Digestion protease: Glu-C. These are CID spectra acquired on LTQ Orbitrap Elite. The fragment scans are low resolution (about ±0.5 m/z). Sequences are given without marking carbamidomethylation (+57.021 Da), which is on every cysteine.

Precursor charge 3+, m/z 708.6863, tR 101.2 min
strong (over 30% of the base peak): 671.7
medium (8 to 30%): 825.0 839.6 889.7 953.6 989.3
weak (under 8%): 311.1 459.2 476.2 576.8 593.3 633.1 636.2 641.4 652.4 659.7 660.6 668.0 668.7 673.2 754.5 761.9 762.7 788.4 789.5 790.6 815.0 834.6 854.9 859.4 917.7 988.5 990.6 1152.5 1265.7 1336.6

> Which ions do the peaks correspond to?
476.2  y4
788.4  y7
1152.5  b10
576.8  b10++
1265.7  b11
633.1  b11++
1336.6  b12
668.7  b12++
825.0  b15++
889.7  b16++
953.6  b17++
636.2  b17+++
989.3  b18++ or y18-H2O++

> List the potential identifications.
1) (ac)-STTSREDAVYLAKLAEQAE 0.99